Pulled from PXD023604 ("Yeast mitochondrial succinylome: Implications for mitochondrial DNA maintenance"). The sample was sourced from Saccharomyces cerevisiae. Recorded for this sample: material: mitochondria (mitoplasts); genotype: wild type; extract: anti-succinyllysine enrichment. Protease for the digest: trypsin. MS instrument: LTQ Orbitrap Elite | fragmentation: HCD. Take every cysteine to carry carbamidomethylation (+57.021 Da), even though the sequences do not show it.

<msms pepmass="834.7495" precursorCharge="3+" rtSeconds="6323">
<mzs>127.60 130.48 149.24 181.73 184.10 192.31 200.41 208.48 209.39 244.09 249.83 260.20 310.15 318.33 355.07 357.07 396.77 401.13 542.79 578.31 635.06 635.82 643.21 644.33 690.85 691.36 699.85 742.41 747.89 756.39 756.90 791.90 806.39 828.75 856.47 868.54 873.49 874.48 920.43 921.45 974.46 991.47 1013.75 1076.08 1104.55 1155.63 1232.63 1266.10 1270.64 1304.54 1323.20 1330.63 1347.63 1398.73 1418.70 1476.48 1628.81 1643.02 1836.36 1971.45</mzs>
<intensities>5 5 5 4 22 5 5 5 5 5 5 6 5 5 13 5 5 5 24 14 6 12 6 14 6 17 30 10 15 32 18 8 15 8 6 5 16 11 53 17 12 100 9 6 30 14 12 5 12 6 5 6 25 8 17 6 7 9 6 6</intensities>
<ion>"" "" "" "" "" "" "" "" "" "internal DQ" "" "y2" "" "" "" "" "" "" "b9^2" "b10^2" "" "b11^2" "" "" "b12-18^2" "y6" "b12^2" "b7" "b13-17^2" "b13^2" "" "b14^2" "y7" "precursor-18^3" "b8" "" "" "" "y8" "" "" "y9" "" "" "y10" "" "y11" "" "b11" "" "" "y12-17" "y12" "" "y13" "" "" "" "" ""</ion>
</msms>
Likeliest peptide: KQAIETANK[+100.0160]ADQLANDTENSLK 0.99
Molecular formula: C103H172N30O42; Cleavages seen: 11 of 21; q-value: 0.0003; Protein's organism: Saccharomyces cerevisiae; Measured neutral mass: 2501.227 Da; Stretches of unproven order: K1-A7, T17-S20, L21-K22